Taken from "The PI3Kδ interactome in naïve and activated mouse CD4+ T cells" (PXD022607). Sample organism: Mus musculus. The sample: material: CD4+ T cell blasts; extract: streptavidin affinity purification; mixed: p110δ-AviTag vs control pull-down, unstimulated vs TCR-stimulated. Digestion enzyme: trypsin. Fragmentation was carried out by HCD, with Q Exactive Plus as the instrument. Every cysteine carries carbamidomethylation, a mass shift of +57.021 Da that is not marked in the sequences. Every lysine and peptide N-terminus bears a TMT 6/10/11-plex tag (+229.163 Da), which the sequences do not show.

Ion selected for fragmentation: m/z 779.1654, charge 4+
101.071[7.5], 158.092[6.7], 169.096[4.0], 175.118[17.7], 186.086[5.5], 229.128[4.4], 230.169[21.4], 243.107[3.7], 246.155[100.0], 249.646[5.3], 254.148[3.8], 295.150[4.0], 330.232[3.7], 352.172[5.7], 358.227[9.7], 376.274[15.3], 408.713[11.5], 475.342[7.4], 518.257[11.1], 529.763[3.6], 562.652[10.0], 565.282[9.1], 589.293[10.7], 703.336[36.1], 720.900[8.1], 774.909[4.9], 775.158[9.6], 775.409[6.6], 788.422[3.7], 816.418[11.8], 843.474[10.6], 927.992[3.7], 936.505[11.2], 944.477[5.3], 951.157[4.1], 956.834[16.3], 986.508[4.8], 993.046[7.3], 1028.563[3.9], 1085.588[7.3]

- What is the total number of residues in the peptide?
  Length: 24 residues.

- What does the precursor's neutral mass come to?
  3112.632 Da, calculated as (m/z − 1.00728) × 4.

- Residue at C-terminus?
  R, arginine.

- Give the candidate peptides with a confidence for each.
    QCANLQNAIADAEQRGELALKDAR (high)

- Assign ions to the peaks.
  * 175.12 = y1
* 246.16 = y2
* 843.47 = y13²⁺
* 562.65 = y13³⁺
* 936.51 = y15²⁺
* 993.05 = y16²⁺
* 1028.56 = y17²⁺
* 1085.59 = y18²⁺
* 358.23 = b1
* 518.26 = b2
* 589.29 = b3
* 703.34 = b4
* 816.42 = b5
* 944.48 = b6
* 956.83 = b22³⁺
* 158.09 = y1-NH3
* 229.13 = y2-NH3
* 927.99 = y15-NH3²⁺
* 330.23 = a1
* 788.42 = a5
* 774.91 = precursor-NH3⁴⁺
* 186.09 = int. AN
* 243.11 = int. QN
* 101.07 = immonium Q
* 230.17 = whole tag
* 775.16 = precursor-NH3⁴⁺ isotope
* 775.41 = precursor-NH3⁴⁺ 2nd isotope

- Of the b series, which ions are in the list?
  b1, b2, b3, b4, b5, b6 and b22.

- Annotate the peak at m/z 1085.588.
  m/z: 1085.588 | Ion: y18²⁺ | Description: the last 18 residues (NAIADAEQRGELALKDAR), charge 2+

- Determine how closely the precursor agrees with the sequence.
  The theoretical value, m/z 779.1686, yields a relative error of -4.1 ppm.

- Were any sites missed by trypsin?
  2 in total, after R15 and K21.